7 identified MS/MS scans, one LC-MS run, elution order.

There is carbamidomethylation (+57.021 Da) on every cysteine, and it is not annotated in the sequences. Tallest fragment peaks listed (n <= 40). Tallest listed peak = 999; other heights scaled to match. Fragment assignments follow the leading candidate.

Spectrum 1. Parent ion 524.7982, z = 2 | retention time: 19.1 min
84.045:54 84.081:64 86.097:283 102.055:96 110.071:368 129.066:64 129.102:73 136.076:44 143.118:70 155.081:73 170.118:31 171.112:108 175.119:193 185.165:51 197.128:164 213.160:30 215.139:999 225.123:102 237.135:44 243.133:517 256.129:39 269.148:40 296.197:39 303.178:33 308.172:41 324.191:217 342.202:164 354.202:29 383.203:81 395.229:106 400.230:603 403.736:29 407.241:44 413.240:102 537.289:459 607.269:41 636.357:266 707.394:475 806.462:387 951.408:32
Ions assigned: 175.119 -> y1; 303.178 -> y2; 400.230 -> y3; 537.289 -> y4; 269.148 -> y4^2; 636.357 -> y5; 707.394 -> y6; 354.202 -> y6^2; 806.462 -> y7; 403.736 -> y7^2; 243.133 -> b2; 342.202 -> b3; 413.240 -> b4; 383.203 -> y3-17; 225.123 -> b2-18; 324.191 -> b3-18; 395.229 -> b4-18; 102.055 -> a1; 215.139 -> a2; 143.118 -> int. VA-28; 171.112 -> int. VA; 185.165 -> int. IV-28; 213.160 -> int. IV; 237.135 -> int. VH; 308.172 -> int. AVH; 407.241 -> int. VAVH; 84.045 -> immonium E-18; 86.097 -> immonium L/I; 110.071 -> immonium H
Peptide: EIVAVHPQR [firm, 99%]
Formula: C46H77N15O13
Monoisotopic mass: 1047.5825 Da
Organism: Escherichia coli

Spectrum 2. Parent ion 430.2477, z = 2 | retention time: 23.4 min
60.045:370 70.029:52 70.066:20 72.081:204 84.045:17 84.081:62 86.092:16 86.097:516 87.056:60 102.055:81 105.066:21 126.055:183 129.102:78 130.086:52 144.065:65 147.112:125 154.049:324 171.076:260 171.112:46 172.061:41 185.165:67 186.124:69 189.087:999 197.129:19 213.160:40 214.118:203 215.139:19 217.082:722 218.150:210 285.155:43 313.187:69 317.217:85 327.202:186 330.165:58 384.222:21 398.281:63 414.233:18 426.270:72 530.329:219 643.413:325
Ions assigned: 147.112 -> y1; 218.150 -> y2; 317.217 -> y3; 530.329 -> y5; 643.413 -> y6; 217.082 -> b2; 330.165 -> b3; 129.102 -> y1-18; 130.086 -> y1-17; 414.233 -> y4-17; 60.045 -> a1; 189.087 -> a2; 171.112 -> int. VA; 185.165 -> int. LV-28; 186.124 -> int. VN-28; 213.160 -> int. LV; 214.118 -> int. VN; 285.155 -> int. NVA; 313.187 -> int. VNV; 327.202 -> int. LVN; 384.222 -> int. VNVA; 426.270 -> int. LVNV; 72.081 -> immonium V; 84.045 -> immonium E-18; 84.081 -> immonium K-17; 86.097 -> immonium L/I; 87.056 -> immonium N; 102.055 -> immonium E
Peptide: SELVNVAK [firm, 99%]
Formula: C37H66N10O13
Monoisotopic mass: 858.4811 Da
Organism: Escherichia coli

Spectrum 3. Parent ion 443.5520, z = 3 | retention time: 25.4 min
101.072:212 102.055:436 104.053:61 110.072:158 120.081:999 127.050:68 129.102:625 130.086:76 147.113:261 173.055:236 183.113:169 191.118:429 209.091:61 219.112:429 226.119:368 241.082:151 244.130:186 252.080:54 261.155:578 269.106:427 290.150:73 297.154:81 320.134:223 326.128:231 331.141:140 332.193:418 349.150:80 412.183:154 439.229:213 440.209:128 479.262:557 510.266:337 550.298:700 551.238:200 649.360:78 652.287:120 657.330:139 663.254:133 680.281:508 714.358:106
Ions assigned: 147.113 -> y1; 261.155 -> y2; 332.193 -> y3; 479.262 -> y4; 550.298 -> y5; 649.360 -> y6; 269.106 -> b2; 326.128 -> b3; 551.238 -> b5; 680.281 -> b6; 129.102 -> y1-18; 130.086 -> y1-17; 244.130 -> y2-17; 663.254 -> b6-17; 652.287 -> a6; 191.118 -> int. AF-28; 219.112 -> int. AF; 226.119 -> int. PQ; 290.150 -> int. AFA; 412.183 -> int. GPQE; 101.072 -> immonium Q; 102.055 -> immonium E; 104.053 -> immonium M; 110.072 -> immonium H; 120.081 -> immonium F
Peptide: MHGPQEVAFANK [firm, 99%]
Formula: C58H89N17O17S
Monoisotopic mass: 1327.6343 Da
Organism: Escherichia coli

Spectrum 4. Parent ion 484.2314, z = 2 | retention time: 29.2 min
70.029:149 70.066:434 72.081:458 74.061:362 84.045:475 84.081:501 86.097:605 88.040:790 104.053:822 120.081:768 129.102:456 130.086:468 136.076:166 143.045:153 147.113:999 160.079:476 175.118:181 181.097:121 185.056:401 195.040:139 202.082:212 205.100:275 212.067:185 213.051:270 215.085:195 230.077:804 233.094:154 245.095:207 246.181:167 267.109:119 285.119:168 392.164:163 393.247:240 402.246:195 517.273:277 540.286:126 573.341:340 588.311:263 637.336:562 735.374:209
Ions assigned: 147.113 -> y1; 246.181 -> y2; 393.247 -> y3; 540.286 -> y4; 637.336 -> y5; 230.077 -> b2; 129.102 -> y1-18; 130.086 -> y1-17; 573.341 -> y5-64; 212.067 -> b2-18; 213.051 -> b2-17; 88.040 -> a1; 202.082 -> a2; 245.095 -> int. PM(ox); 392.164 -> int. PM(ox)F; 70.066 -> immonium P; 72.081 -> immonium V; 74.061 -> immonium T; 84.081 -> immonium K-17; 104.053 -> immonium M; 120.081 -> immonium F
Peptide: DNTPM(ox)FVK [firm, 99%]
Formula: C42H66N10O14S
Monoisotopic mass: 966.4481 Da
Organism: Escherichia coli

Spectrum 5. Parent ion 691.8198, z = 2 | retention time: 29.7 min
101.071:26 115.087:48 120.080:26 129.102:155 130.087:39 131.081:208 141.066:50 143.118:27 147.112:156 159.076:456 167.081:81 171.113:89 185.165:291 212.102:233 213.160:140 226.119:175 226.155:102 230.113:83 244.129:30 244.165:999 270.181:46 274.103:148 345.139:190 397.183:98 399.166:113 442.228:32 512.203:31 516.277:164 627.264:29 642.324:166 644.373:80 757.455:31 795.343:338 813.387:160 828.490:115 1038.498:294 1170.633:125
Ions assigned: 147.112 -> y1; 244.165 -> y2; 642.324 -> y5; 813.387 -> y7; 1038.498 -> y9; 159.076 -> b2; 230.113 -> b3; 345.139 -> b4; 129.102 -> y1-18; 130.087 -> y1-17; 226.155 -> y2-18; 141.066 -> b2-18; 212.102 -> b3-18; 131.081 -> a2; 226.119 -> int. PQ; 274.103 -> int. SAD; 397.183 -> int. PQGN; 399.166 -> int. PWD; 101.071 -> immonium Q
Peptide: ASADPQGNPWDPK [firm, 99%]
Formula: C60H87N17O21
Monoisotopic mass: 1381.6262 Da
Organism: Escherichia coli

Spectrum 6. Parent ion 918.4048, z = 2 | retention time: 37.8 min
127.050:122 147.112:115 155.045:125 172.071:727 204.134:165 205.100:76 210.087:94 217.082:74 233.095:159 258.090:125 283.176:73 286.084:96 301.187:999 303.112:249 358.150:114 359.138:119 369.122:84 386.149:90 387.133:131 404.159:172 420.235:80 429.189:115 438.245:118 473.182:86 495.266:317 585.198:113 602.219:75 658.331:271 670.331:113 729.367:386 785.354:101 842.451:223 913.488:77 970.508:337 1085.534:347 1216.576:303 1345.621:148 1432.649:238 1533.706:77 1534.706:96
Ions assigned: 147.112 -> y1; 204.134 -> y2; 301.187 -> y3; 438.245 -> y4; 495.266 -> y5; 658.331 -> y6; 729.367 -> y7; 842.451 -> y8; 913.488 -> y9; 970.508 -> y10; 1085.534 -> y11; 1216.576 -> y12; 1345.621 -> y13; 1432.649 -> y14; 1533.706 -> y15; 172.071 -> b2; 303.112 -> b3; 404.159 -> b4; 283.176 -> y3-18; 420.235 -> y4-18; 155.045 -> b2-17; 286.084 -> b3-17; 386.149 -> b4-18; 387.133 -> b4-17; 473.182 -> b5-18; 602.219 -> b6-18; 205.100 -> int. MT-28; 217.082 -> int. SE; 233.095 -> int. MT; 358.150 -> int. YGH; 429.189 -> int. AYGH; 1534.706 -> y15+i
Peptide: GNMTSEMDGAIAYGHPGK [firm, 99%]
Formula: C76H118N22O27S2
Monoisotopic mass: 1834.7978 Da
Organism: Escherichia coli

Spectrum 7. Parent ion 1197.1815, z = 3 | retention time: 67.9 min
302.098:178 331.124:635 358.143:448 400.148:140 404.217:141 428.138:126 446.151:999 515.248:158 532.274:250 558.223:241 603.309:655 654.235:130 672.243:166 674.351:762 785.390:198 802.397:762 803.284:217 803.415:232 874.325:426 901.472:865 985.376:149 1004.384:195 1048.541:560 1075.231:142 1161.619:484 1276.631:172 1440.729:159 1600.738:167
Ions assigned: 404.217 -> y3; 532.274 -> y4; 603.309 -> y5; 674.351 -> y6; 802.397 -> y7; 901.472 -> y8; 1048.541 -> y9; 1161.619 -> y10; 1276.631 -> y11; 331.124 -> b4; 446.151 -> b5; 672.243 -> b7; 803.284 -> b8; 874.325 -> b9; 515.248 -> y4-17; 785.390 -> y7-17; 428.138 -> b5-18; 654.235 -> b7-18; 985.376 -> b10-18; 302.098 -> int. ADD; 358.143 -> int. PEM; 558.223 -> int. PEMAE
Peptide: SGADDPEMAEIAEECKQECYDLFVQAAQQEK [good, 90%]
Formula: C149H229N39O58S3
Monoisotopic mass: 3588.5331 Da
Organism: Escherichia coli

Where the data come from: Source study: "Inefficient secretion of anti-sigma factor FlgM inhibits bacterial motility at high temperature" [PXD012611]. The origin of the sample is Escherichia coli. Experimental condition: run type: fraction series; material: cells; pool: peptides of all growth temperatures (37°C and 42°C); extract: high pH reversed-phase peptide fraction. Digestion protease: trypsin. MS/MS acquired on Q Exactive.